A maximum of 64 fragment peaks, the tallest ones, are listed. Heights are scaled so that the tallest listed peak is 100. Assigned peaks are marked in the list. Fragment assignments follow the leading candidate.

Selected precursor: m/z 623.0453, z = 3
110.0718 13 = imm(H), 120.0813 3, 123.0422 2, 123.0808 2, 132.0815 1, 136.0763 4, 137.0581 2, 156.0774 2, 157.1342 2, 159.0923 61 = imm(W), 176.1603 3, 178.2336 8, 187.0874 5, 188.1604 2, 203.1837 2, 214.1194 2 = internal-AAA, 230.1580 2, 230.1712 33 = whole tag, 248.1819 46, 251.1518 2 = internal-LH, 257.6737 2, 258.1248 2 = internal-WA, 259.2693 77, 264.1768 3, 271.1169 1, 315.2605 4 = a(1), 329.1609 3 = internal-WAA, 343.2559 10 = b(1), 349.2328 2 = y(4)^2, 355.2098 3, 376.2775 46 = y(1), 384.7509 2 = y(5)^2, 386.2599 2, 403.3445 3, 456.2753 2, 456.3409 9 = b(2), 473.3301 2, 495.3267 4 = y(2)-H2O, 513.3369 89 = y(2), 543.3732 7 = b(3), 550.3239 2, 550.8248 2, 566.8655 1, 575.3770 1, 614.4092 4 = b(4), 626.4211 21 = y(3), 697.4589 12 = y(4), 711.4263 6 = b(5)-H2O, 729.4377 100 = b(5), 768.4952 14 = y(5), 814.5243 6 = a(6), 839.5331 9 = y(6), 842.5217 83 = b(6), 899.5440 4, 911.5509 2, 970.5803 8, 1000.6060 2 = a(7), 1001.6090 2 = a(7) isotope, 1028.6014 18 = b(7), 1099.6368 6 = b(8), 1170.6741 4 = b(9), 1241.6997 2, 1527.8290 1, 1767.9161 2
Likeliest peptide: (tmt)-LLSADLWAAALHK(tmt) (99%)
Chemical formula: C82[13C]8H145N19[15N]2O21
Precursor mass error: +0.4 ppm
Cleavages seen: 12 of 12
Protein: TPR repeat-containing protein YsoA (ysoA, P94569)
Order not fixed by the main ion series: none

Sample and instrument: Derived from Bacillus subtilis PY79. Sample details: strain: PY79; material: mature spores; extract: high pH reversed-phase peptide fraction; fraction: 8. The proteins underwent trypsin digestion. What were the spectra measured on? Orbitrap Fusion.